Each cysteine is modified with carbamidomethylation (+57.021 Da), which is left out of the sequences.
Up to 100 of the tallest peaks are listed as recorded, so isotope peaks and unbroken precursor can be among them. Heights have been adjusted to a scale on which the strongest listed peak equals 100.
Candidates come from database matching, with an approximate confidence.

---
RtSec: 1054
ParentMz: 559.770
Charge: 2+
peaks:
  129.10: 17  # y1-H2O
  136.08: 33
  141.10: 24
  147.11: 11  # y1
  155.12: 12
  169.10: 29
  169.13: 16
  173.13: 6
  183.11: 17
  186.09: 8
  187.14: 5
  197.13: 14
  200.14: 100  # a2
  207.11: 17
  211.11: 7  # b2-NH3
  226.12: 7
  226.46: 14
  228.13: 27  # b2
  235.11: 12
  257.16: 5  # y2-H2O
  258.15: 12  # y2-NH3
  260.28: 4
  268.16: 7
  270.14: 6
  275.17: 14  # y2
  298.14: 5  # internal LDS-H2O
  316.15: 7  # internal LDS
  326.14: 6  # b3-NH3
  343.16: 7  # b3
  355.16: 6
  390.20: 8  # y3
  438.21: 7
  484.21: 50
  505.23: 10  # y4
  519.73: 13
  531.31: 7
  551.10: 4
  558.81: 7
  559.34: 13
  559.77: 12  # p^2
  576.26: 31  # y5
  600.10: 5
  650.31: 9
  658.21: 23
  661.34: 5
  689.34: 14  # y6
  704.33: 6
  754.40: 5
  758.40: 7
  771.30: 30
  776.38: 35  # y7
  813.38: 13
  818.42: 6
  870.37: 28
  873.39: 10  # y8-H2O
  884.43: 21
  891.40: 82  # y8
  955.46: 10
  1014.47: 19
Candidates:
#1 NLDSLADDQK (99%)
Modifications: none
Monoisotopic mass: 1117.5251 Da
Explained intensity: 45%

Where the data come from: FLAG immunoprecipitation from cell lysates; reduction with TCEP, alkylation with iodoacetamide, trypsin digestion 16 h at 37 °C, C18 cleanup; LC-MS/MS on Orbitrap, Proteome Discoverer results. The sample: organism: Mycobacterium smegmatis; material: cell lysate immunoprecipitate; treatment: anti-FLAG pull-down; time: 12 h growth. Proteins were cut into peptides with trypsin. Setup: orbitrap, HCD.